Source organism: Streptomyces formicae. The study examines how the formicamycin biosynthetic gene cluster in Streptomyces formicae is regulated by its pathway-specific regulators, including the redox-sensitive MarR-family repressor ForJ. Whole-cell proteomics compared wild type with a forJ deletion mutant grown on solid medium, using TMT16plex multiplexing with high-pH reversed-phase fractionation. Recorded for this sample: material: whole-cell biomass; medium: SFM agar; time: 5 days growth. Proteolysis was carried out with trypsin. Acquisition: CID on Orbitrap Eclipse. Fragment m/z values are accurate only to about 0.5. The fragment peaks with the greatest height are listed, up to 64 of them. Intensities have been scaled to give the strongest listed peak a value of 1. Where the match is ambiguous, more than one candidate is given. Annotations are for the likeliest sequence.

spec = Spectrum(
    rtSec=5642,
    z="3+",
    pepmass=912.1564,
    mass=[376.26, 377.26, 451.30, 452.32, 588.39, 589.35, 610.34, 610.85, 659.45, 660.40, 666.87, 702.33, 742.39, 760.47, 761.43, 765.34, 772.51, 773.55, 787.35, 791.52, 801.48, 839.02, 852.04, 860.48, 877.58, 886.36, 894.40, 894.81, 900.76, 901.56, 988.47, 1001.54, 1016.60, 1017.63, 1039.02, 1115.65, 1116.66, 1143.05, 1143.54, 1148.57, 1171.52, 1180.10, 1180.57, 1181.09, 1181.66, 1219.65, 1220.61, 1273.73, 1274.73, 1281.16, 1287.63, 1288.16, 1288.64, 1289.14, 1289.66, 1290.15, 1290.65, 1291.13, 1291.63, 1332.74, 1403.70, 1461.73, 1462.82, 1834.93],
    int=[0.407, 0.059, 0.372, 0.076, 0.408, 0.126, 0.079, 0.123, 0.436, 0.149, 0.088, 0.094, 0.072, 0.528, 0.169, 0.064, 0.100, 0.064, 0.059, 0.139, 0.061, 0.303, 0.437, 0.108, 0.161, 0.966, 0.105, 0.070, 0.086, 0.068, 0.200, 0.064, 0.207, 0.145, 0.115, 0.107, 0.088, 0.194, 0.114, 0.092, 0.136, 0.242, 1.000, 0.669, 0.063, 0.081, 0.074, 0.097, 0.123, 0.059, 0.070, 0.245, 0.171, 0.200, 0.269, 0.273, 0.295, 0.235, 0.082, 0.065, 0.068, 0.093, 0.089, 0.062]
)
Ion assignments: {"451.30": "y1 +K[+304.2071]", "588.39": "y2 +H", "659.45": "y3 +A", "772.51": "y4 +L", "1016.60": "y6 +DE", "1115.65": "y7 +V", "1273.73": "y9 +SA", "702.33": "y10++ +E", "988.47": "y16++", "1180.57": "y20++", "787.35": "y20+++", "376.26": "b1 +[+304.2071]-A", "760.47": "b5", "1001.54": "b8 +PGS", "1148.57": "b9 +F", "1219.65": "b10 +A", "610.34": "b10++", "1332.74": "b11 +L", "666.87": "b11++", "1461.73": "b12 +E", "1143.05": "b20++", "742.39": "b5-H2O", "801.48": "b14-H2O++", "1039.02": "b18++ or y17++", "377.26": "b1 iso1", "452.32": "y1 iso1", "589.35": "y2 iso1", "660.40": "y3 iso1", "761.43": "b5 iso1", "773.55": "y4 iso1", "1017.63": "y6 iso1", "1116.66": "y7 iso1", "1220.61": "b10 iso1", "1462.82": "b12 iso1"}
Suggested sequence: [+304.2071]-APGETPGSFALESAVDELAHK[+304.2071] (confidence 99%)
Mods: a TMTpro tag on the N-terminus and a TMTpro tag on K21 | Molecular formula: C109[13C]14H194N26[15N]4O39 | Share of listed intensity explained: 50% | Cleavages seen: 13 of 20 | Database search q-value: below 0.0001 | From protein: Periplasmic aromatic aldehyde oxidoreductase, molybdenum binding subunit YagR (KY5_0465c, A0A291Q1S9) | Protein positions: 355-375 | Neutral mass: 2733.447 Da